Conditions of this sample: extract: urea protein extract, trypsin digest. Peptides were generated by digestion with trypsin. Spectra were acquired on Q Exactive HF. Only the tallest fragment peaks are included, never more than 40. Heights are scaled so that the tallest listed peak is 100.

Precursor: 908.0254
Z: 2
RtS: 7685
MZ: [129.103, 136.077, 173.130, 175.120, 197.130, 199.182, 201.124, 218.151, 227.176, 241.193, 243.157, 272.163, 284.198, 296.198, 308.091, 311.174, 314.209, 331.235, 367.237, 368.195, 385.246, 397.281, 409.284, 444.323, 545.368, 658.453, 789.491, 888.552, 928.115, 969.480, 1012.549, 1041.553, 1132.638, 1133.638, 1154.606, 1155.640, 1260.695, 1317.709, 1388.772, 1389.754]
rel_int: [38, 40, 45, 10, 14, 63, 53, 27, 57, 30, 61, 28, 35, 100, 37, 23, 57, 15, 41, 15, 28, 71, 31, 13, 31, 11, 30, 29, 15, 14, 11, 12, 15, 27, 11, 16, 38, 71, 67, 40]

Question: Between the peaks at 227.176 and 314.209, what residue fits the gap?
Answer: The spacing comes out at 87.033. That corresponds to serine (S), residue mass 87.032.

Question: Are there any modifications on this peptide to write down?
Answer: None.

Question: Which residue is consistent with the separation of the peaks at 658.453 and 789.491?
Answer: Spacing 131.038 -> methionine (M), residue mass 131.040.

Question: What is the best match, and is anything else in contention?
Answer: LLSIAGGADEVMLTIIAK (99%)

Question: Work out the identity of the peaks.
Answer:
218.151  y2+
331.235  y3+
444.323  y4+
545.368  y5+
658.453  y6+
789.491  y7+
888.552  y8+
1132.638  y10+
1260.695  y12+
1317.709  y13+
227.176  b2+
314.209  b3+
129.103  y1-H2O+
201.124  y2-NH3+
296.198  b3-H2O+
409.284  b4-H2O+
199.182  a2+
272.163  int SIA
385.246  int LSIA